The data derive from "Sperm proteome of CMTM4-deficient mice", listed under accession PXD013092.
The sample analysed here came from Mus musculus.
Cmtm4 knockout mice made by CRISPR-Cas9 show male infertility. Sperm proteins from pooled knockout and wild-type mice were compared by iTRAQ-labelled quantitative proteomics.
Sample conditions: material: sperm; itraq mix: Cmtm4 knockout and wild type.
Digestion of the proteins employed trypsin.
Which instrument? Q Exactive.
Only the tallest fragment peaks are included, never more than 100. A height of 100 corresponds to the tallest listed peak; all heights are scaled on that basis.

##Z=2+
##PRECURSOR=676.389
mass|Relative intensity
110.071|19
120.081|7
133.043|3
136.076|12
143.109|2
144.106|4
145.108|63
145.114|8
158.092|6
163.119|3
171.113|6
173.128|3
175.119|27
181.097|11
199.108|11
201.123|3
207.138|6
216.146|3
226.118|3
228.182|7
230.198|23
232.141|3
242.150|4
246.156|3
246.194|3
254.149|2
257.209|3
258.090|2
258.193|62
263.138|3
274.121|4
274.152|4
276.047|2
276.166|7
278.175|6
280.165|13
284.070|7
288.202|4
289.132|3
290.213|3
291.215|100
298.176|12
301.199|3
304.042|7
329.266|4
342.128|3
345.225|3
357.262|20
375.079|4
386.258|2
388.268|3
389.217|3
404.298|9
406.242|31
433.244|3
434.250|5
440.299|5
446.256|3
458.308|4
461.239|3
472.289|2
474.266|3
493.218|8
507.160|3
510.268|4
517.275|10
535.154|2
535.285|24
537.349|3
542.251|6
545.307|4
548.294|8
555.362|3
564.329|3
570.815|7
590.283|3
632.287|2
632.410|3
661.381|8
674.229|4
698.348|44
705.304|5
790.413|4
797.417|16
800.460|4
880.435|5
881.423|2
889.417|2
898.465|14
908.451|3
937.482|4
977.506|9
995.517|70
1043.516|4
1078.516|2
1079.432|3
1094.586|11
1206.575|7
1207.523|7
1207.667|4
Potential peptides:
1. [iTRAQ4plex]-IVPTVYEDK[iTRAQ4plex] - secure, 99%
Monoisotopic mass: 1350.7639 Da
Intensity explained: 63%
Protein match: Endoplasmic reticulum-Golgi intermediate compartment protein 1 (Ergic1, Q9DC16)
Position in protein: 191-199
Species: Mus musculus
Neutral mass: 1350.763 Da
Order not shown by the fragments: none
Fragment annotation:
136.076: imm Y
145.108: cleaved tag
171.113: int. PT-CO
173.128: int. TV-CO
181.097: int. PT-H2O
199.108: int. PT
201.123: int. TV
230.198: a1
258.193: b1
263.138: int. VY
280.165: int. VPT-H2O
291.215: y1
298.176: int. VPT
329.266: a2
357.262: b2
389.217: y2-NH3
406.242: y2
461.239: int. PTVY
517.275: y3-H2O
535.285: y3
537.349: b4-H2O
555.362: b4
590.283: int. PTVYE
698.348: y4
797.417: y5
898.465: y6
977.506: y7-H2O
995.517: y7
1094.586: y8